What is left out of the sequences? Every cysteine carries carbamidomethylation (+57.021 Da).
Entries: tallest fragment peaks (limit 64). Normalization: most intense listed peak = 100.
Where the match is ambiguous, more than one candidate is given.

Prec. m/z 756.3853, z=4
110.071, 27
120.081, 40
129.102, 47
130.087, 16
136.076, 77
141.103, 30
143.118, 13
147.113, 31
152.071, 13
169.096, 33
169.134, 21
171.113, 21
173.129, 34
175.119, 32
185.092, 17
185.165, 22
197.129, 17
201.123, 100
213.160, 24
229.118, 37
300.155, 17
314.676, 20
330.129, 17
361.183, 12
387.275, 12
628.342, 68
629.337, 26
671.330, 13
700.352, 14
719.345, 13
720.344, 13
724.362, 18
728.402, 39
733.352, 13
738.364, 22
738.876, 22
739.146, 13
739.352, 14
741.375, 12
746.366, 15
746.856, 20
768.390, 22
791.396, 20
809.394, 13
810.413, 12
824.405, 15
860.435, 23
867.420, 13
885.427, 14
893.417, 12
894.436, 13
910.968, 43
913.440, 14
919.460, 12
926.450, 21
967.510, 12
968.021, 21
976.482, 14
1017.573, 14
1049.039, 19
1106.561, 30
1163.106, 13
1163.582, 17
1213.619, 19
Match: APVDDVTLDYLTALHVAAHCGHYRVTK [90%]
PTMs: only the fixed ones; Formula: C134H208N38O40S; Calculated mass: 3021.5131 Da; Error: -0.3 ppm; Explained intensity: 33%; Backbone bonds with an ion: 10 of 26; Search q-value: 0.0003; Precursor neutral mass: 3021.512 Da
Fragment annotation:
110.071, 27 "imm(H)"
120.081, 40 "n/a"
129.102, 47 "y1-H2O"
130.087, 16 "y1-NH3"
136.076, 77 "imm(Y)"
141.103, 30 "a2"
143.118, 13 "n/a"
147.113, 31 "y1"
152.071, 13 "n/a"
169.096, 33 "b2"
169.134, 21 "n/a"
171.113, 21 "n/a"
173.129, 34 "n/a"
175.119, 32 "n/a"
185.092, 17 "n/a"
185.165, 22 "n/a"
197.129, 17 "n/a"
201.123, 100 "n/a"
213.160, 24 "n/a"
229.118, 37 "n/a"
300.155, 17 "n/a"
314.676, 20 "n/a"
330.129, 17 "internal VDD"
361.183, 12 "n/a"
387.275, 12 "n/a"
628.342, 68 "n/a"
629.337, 26 "n/a"
671.330, 13 "n/a"
700.352, 14 "n/a"
719.345, 13 "n/a"
720.344, 13 "n/a"
724.362, 18 "n/a"
728.402, 39 "n/a"
733.352, 13 "n/a"
738.364, 22 "n/a"
738.876, 22 "n/a"
739.146, 13 "n/a"
739.352, 14 "n/a"
741.375, 12 "n/a"
746.366, 15 "n/a"
746.856, 20 "n/a"
768.390, 22 "y13(2+)"
791.396, 20 "n/a"
809.394, 13 "n/a"
810.413, 12 "n/a"
824.405, 15 "n/a"
860.435, 23 "y15(2+)"
867.420, 13 "n/a"
885.427, 14 "n/a"
893.417, 12 "n/a"
894.436, 13 "n/a"
910.968, 43 "y16(2+)"
913.440, 14 "n/a"
919.460, 12 "n/a"
926.450, 21 "b9"
967.510, 12 "y17(2+)"
968.021, 21 "n/a"
976.482, 14 "n/a"
1017.573, 14 "n/a"
1049.039, 19 "y18(2+)"
1106.561, 30 "y19(2+)"
1163.106, 13 "y20(2+)"
1163.582, 17 "n/a"
1213.619, 19 "y21(2+)"

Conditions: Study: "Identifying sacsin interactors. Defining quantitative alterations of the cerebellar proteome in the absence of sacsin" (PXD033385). Species listed for the study: Homo sapiens and Mus musculus. Sample details: strain: C57BL/6; material: cerebellum; genotype: wild type; extract: whole tissue lysate (8 M urea); method: Orbitrap Exploris 480. Digestion protease: trypsin. Fragmentation technique: HCD.